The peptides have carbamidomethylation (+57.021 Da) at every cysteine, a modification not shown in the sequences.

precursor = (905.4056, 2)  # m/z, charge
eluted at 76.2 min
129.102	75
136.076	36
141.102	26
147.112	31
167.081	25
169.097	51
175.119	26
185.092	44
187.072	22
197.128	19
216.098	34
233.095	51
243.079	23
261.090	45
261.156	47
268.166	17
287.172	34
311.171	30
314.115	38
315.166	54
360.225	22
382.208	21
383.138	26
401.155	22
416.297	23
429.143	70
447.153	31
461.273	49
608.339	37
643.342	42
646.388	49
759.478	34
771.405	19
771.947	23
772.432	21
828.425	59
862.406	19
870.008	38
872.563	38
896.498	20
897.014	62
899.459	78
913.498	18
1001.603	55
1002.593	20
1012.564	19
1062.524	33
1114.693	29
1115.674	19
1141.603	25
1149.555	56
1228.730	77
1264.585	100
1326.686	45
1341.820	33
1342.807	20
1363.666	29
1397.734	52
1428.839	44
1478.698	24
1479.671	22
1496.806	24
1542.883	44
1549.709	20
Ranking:
1) EMADVDSYAGYFTVNK 0.99
Precursor error: +2.2 ppm
Matched intensity: 40%
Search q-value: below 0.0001
Source protein: Carboxypeptidase (100119114, A0A7M7LNG0)
Residues: 66-81
Organism: Nasonia vitripennis
Measured neutral mass: 1808.797 Da
Order not fixed by the main ion series: E1-M2, A3-D4
Fragment ions:
  129.102 y1-H2O
  136.076 immonium Y
  147.112 y1
  233.095 a2
  243.079 b2-H2O
  261.090 b2
  261.156 y2
  314.115 b3-H2O
  360.225 y3
  429.143 b4-H2O
  447.153 b4
  461.273 y4
  608.339 y5
  771.405 y6
  828.425 y7
  899.459 y8
  1062.524 y9
  1149.555 y10
  1264.585 y11
  1363.666 y12
  1549.709 y14
Likely co-fragmented peptide: SAGVVAGQEVAAVVAEEPK, 2+, precursor 905.98. Ions: b3 216.098, b4 315.166, y9 913.498, y10 1012.564, y11 1141.603, y13 1326.686, y14 1397.734

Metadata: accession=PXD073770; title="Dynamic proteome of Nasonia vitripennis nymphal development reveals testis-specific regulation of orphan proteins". The sample under study is from Nasonia vitripennis. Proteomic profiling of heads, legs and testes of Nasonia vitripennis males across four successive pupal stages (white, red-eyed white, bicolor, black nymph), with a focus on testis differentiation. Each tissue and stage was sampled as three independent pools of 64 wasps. Digest: trypsin. Instrument: Q Exactive HF.